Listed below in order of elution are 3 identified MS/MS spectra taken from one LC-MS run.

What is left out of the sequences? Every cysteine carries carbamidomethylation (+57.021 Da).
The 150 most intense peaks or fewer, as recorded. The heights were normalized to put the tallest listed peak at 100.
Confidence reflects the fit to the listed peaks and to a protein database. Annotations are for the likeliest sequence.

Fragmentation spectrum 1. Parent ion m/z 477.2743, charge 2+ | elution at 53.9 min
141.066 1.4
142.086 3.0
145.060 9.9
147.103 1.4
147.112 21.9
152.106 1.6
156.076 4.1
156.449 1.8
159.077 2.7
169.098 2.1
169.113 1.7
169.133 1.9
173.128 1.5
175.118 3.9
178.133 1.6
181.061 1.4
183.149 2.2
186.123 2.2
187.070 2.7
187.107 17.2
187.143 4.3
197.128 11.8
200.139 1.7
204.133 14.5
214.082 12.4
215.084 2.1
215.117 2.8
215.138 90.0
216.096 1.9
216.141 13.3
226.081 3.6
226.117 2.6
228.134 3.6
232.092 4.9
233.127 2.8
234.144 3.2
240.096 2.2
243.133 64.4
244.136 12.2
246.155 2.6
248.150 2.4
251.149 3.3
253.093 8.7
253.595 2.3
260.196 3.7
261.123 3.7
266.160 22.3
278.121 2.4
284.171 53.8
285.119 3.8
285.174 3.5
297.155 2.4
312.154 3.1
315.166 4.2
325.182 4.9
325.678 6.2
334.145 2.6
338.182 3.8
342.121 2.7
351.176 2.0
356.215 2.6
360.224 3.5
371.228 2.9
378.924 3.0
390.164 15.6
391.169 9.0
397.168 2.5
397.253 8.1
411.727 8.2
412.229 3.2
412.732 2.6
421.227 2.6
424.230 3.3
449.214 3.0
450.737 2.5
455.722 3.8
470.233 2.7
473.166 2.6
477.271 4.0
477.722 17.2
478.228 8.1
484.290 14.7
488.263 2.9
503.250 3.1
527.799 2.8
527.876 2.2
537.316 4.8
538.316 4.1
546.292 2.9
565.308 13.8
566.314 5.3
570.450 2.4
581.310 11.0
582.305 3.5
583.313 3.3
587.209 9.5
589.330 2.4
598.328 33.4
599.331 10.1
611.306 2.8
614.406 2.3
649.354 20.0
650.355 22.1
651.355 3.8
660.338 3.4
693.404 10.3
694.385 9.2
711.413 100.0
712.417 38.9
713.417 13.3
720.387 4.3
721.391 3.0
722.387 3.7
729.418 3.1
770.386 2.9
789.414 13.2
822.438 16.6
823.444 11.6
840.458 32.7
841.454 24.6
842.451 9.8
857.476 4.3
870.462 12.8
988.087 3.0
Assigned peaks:
147.11	y(1) +K
284.17	y(2) +H
397.25	y(3) +L
484.29	y(4) +S
598.33	y(5) +N
711.41	y(6) +L
840.46	y(7) +E
243.13	b(2) +LE
356.22	b(3) +L
266.16	y(2)-18
581.31	y(5)-17
693.40	y(6)-18
694.39	y(6)-17
822.44	y(7)-18
411.73	y(7)-18(2+)
789.41	b(7)-18
215.14	a(2)
477.27	precursor(2+)
200.14	internal LN-28
228.13	internal LN
251.15	internal LH
297.16	internal LNS-18
315.17	internal LNS
338.18	internal SLH
216.14	a(2) iso1
244.14	b(2) iso1
285.17	y(2) iso1
412.23	y(7)-18(2+) iso1
412.73	y(7)-18(2+) iso2
599.33	y(5) iso1
712.42	y(6) iso1
713.42	y(6) iso2
823.44	y(7)-18 iso1
841.45	y(7) iso1
842.45	y(7) iso2
Candidates, best first:
1. LELNSLHK (high, 99%)
Explained intensity: 62%; Bonds covered: 7 of 7; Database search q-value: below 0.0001; Species: Bdellovibrio bacteriovorus

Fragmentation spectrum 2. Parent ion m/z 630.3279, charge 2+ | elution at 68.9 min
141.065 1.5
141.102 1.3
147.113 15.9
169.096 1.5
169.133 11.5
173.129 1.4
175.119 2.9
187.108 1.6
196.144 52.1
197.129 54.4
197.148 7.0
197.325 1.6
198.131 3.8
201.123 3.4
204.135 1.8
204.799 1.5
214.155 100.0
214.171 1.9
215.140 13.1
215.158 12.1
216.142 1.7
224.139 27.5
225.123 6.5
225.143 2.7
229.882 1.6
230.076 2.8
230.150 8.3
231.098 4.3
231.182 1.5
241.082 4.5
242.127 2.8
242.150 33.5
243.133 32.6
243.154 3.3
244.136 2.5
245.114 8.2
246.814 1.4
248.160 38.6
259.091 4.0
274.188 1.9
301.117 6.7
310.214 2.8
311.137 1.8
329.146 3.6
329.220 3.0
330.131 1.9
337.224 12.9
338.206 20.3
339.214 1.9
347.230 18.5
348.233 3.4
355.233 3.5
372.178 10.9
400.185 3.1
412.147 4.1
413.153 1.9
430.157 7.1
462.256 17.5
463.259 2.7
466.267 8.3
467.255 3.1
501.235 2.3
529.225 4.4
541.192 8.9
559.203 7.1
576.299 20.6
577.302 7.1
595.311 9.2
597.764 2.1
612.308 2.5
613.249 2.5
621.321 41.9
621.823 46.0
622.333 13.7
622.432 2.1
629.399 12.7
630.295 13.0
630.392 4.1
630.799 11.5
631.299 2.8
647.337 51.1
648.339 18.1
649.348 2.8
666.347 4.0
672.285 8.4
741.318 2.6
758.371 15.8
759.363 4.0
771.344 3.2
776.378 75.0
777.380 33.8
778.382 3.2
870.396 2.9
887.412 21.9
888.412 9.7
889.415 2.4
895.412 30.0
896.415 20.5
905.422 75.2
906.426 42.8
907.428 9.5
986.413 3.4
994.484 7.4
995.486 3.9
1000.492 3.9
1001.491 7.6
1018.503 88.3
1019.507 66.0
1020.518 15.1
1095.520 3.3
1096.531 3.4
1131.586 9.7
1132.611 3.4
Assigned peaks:
147.11	y(1) +K
248.16	y(2) +T
347.23	y(3) +V
462.26	y(4) +D
576.30	y(5) +N
647.34	y(6) +A
776.38	y(7) +E
905.42	y(8) +E
1018.50	y(9) +L
1131.59	y(10) +I
242.15	b(2) +QI
355.23	b(3) +L
230.15	y(2)-18
329.22	y(3)-18
758.37	y(7)-18
887.41	y(8)-18
1000.49	y(9)-18
224.14	b(2)-18
225.12	b(2)-17
337.22	b(3)-18
338.21	b(3)-17
466.27	b(4)-18
595.31	b(5)-18
666.35	b(6)-18
895.41	b(8)-18
994.48	b(9)-18
214.16	a(2)
621.32	precursor-18(2+)
173.13	internal VT-28
201.12	internal VT
215.14	internal LE-28
230.08	internal ND
231.10	internal EE-28
241.08	internal EE-18
243.13	internal LE
259.09	internal EE
329.15	internal NDV
330.13	internal EEA
372.18	internal LEE
400.19	internal ANDV
430.16	internal EAND
215.16	a(2) iso1
216.14	internal LE-28 iso1
225.14	b(2)-18 iso1
243.15	b(2) iso1
244.14	internal LE iso1
348.23	y(3) iso1
463.26	y(4) iso1
577.30	y(5) iso1
621.82	precursor-18(2+) iso1
648.34	y(6) iso1
649.35	y(6) iso2
777.38	y(7) iso1
778.38	y(7) iso2
888.41	y(8)-18 iso1
889.42	y(8)-18 iso2
896.42	b(8)-18 iso1
906.43	y(8) iso1
907.43	y(8) iso2
995.49	b(9)-18 iso1
1019.51	y(9) iso1
1020.52	y(9) iso2
Candidates, best first:
1. QILEEANDVTK (high, 99%)
Explained intensity: 79%; Bonds covered: 10 of 10; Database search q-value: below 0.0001; Species: Bdellovibrio bacteriovorus

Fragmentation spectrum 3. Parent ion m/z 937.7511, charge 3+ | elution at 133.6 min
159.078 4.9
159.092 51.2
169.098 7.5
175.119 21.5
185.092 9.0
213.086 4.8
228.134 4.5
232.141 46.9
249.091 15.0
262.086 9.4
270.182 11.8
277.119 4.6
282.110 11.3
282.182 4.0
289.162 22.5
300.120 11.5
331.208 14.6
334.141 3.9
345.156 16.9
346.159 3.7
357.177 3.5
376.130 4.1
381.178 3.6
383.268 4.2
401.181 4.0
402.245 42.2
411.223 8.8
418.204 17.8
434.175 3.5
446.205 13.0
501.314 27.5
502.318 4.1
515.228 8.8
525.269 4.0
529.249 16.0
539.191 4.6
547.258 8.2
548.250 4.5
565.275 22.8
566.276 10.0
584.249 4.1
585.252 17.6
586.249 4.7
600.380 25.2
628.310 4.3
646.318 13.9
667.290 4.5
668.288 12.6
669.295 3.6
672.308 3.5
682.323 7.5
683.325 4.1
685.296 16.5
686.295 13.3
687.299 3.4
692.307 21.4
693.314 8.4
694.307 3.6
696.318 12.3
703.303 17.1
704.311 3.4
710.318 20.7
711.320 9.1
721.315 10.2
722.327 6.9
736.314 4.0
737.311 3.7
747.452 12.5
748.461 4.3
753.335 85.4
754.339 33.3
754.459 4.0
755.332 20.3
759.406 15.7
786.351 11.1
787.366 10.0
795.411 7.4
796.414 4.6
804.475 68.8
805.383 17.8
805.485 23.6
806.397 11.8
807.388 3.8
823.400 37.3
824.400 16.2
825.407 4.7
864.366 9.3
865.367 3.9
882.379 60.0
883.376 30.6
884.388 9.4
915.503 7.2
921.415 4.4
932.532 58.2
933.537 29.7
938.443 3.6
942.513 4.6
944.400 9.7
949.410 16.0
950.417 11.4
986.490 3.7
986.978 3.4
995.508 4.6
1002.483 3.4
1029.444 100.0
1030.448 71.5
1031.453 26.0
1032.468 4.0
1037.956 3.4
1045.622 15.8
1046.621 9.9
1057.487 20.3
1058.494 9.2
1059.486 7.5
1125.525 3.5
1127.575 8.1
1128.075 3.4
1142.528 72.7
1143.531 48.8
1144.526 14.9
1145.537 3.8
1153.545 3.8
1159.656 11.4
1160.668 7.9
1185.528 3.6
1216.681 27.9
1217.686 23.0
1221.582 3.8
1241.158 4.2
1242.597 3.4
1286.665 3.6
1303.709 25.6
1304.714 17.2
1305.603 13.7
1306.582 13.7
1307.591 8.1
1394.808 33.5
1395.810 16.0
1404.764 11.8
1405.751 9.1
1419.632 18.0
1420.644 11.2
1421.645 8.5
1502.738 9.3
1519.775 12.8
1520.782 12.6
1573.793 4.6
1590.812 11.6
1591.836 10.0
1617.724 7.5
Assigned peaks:
175.12	y(1) +R
289.16	y(2) +N
418.20	y(3) +E
565.28	y(4) +F
696.32	y(5) +M
753.34	y(6) +G
882.38	y(7) +E
1029.44	y(8) +F
515.23	y(8)(2+)
1142.53	y(9) +L
1305.60	y(10) +Y
1419.63	y(11) +N
710.32	y(11)(2+)
159.08	b(2) +TG
345.16	b(3) +W
446.21	b(4) +T
721.32	b(7) +SST
1002.48	b(10) +PAL
401.18	y(3)-17
547.26	y(4)-18
548.25	y(4)-17
736.31	y(6)-17
864.37	y(7)-18
703.30	b(7)-18
282.18	internal PAL
334.14	internal FEG
357.18	internal LEN
376.13	internal NM(ox)N
411.22	internal PALE
525.27	internal PALEN
539.19	internal NM(ox)NY
159.09	immonium W
346.16	b(3) iso1
566.28	y(4) iso1
704.31	b(7)-18 iso1
737.31	y(6)-17 iso1
754.34	y(6) iso1
865.37	y(7)-18 iso1
883.38	y(7) iso1
1030.45	y(8) iso1
1031.45	y(8) iso2
1143.53	y(9) iso1
1144.53	y(9) iso2
1145.54	y(9) iso3
1420.64	y(11) iso1
1421.65	y(11) iso2
Candidates, best first:
1. TGWTSSTPALENM(ox)NYLFEGMFENR (high, 99%)
Explained intensity: 42%; Bonds covered: 16 of 23; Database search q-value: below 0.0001; Species: Bdellovibrio bacteriovorus
Likely co-fragmented peptide: M(ox)TAGGLYIPDSVADTSGNLQGFVVAVGR (3+, m/z 937.81): y(2) 232.14, b(2) 249.09, y(3) 331.21, y(4) 402.25, y(5) 501.31, y(6) 600.38, y(7) 747.45, y(8) 804.48, b(8) 823.40, y(9) 932.53, y(10) 1045.62, y(11) 1159.66, y(12) 1216.68, b(12) 1221.58, y(13) 1303.71, y(14) 1404.76

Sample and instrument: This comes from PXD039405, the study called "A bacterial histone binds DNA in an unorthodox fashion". The study tests whether the histone-fold protein Bd0055 is an abundant chromatin component in the predatory bacterium Bdellovibrio bacteriovorus. Label-free proteomics was done on whole cell extracts of attack-phase cells and on sucrose-gradient fractions (soluble top fraction versus nucleoid fraction) to measure protein abundance and nucleoid enrichment. This deposit holds whole cell extract runs and top-fraction runs, each in duplicate. Sample conditions: organism: Bdellovibrio bacteriovorus; material: cells; extract: whole cell extract; method: Q Exactive, HCD, 120 min gradient. Digestion was done with trypsin. MS2 fragmentation method: HCD.